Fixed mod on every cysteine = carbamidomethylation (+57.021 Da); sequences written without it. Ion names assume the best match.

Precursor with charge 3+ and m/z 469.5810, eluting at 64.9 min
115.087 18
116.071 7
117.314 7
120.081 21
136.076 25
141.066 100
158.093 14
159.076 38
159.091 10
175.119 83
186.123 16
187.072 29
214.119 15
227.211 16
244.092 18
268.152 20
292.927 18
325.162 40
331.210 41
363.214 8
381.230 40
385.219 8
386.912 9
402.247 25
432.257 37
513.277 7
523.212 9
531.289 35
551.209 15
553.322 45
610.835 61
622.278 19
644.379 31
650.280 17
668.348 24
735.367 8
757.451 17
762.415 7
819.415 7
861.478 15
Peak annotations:
ion	m/z
y1+	175.12
y3+	402.25
y4+	531.29
y5+	644.38
y6+	757.45
b6+	650.28
y1-NH3+	158.09
y3-NH3+	385.22
y4-H2O+	513.28
Proposed peptide: SMSEKSILENLR (prob. 90%)
Monoisotopic mass: 1405.7235 Da; Intensity explained: 24%; Bond coverage: 5 of 11; Protein match: SEN1 protein (SMACR_05480, A0A8S8ZDF3); Precursor neutral mass: 1405.721 Da; Residues the ladder does not order: S1-S6, N10-L11

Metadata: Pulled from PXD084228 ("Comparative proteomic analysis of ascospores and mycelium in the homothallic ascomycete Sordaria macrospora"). The sample was taken from Sordaria macrospora. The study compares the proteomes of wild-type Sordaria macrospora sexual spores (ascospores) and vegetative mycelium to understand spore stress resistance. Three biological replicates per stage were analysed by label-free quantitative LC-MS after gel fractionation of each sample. Peptides were generated by digestion with trypsin. Spectra were recorded on Q Exactive HF using HCD fragmentation.